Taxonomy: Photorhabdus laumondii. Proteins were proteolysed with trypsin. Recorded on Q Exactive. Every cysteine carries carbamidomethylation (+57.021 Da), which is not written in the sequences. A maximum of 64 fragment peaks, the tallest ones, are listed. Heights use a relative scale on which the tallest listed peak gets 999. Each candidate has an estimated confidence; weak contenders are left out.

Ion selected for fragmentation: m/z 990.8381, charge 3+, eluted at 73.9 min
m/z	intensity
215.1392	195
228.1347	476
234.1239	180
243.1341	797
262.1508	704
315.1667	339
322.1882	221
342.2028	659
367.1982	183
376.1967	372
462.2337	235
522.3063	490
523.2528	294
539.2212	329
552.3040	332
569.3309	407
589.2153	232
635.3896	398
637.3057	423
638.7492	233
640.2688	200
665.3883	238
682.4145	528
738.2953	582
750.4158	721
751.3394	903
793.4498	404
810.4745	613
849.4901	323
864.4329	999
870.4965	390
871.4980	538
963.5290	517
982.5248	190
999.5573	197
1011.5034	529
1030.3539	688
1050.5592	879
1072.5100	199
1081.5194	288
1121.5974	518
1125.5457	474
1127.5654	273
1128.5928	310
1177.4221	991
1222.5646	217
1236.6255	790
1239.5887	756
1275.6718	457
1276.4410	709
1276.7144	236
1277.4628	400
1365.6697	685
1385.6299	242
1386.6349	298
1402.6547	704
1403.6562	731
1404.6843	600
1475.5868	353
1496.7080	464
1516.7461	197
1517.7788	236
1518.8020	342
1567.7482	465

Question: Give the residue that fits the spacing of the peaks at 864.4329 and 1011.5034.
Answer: Gap 147.0705: phenylalanine (F), residue mass 147.0684.

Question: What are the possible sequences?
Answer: LEVLNLQPSVTSSSLYNNFLNNFNSR
Confidence: 99%

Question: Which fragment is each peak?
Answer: 215.1392: a2+ | 243.1341: b2+ | 262.1508: y2+ | 342.2028: b3+ | 376.1967: y3+ | 552.3040: b5-NH3+ | 569.3309: b5+ | 637.3057: y5+ | 665.3883: b6-NH3+ | 682.4145: b6+ | 793.4498: b7-NH3+ | 810.4745: b7+ | 864.4329: y7+ | 1011.5034: y8+ | 1072.5100: y19-NH3++ | 1125.5457: y9+ | 1222.5646: y10-NH3+ | 1239.5887: y10+ | 1385.6299: y11-NH3+ | 1386.6349: y11-NH3+ isotope | 1402.6547: y11+ | 1403.6562: y11+ isotope
Likely co-fragmented peptide: HDGSAATCDDFVQAMEDASNVDLSLFR, charge 3, m/z 991.10; its peaks: 322.1882: y2+ | 522.3063: y4+ | 539.2212: b6+ | 635.3896: y5+ | 640.2688: b7+ | 750.4158: y6+ | 849.4901: y7+ | 963.5290: y8+ | 1030.3539: b10+ | 1050.5592: y9+ | 1121.5974: y10+ | 1177.4221: b11+ | 1236.6255: y11+ | 1365.6697: y12+ | 1475.5868: b14+ | 1496.7080: y13+ | 1567.7482: y14+